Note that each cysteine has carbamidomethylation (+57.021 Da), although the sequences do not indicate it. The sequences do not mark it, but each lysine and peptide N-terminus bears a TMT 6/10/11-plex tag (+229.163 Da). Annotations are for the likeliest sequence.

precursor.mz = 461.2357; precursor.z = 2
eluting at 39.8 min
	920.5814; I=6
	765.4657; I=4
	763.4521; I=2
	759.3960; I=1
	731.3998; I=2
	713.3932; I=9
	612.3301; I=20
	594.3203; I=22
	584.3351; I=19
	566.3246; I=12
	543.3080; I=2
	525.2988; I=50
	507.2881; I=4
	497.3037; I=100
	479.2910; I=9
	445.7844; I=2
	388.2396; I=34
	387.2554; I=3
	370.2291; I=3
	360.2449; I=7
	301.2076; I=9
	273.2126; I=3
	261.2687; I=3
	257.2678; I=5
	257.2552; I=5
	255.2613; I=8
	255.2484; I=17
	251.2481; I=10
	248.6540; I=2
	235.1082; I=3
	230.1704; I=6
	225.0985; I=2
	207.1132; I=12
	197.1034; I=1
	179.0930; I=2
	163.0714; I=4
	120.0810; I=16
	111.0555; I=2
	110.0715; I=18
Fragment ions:
y2: 163.07
b1: 301.21
b2: 388.24
b3: 525.30
b4: 612.33
b5: 759.40
b2-18: 370.23
b3-18: 507.29
b4-18: 594.32
a1: 273.21
a2: 360.24
a3: 497.30
a4: 584.34
a5: 731.40
internal SH-28: 197.10
internal SF-28: 207.11
internal SH: 225.10
internal SF: 235.11
imm H: 110.07
imm F: 120.08
tag ion: 230.17
Candidates, best first:
1. ASHSFSG [fairly high, 95%]
PTMs: only the fixed ones | Precursor error: +1.5 ppm | Explained intensity: 77% | Cleavages seen: 5 of 6 | Protein match: Regucalcin (A0A3Q2DD71) | Residues: 292-298 | Protein's organism: Cyprinodon variegatus | Neutral mass: 920.457 Da

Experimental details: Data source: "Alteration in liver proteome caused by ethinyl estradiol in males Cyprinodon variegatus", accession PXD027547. The biological material was derived from Cyprinodon variegatus. Experimental condition: run type: fraction series; material: liver; sex: male; TMT mix: 5 ethinyl estradiol 100 ng/L pools and 5 solvent control (DMSO) pools; time: 7 days exposure. The peptides come from proteins digested with trypsin. Instrument for these spectra: LTQ Orbitrap Elite.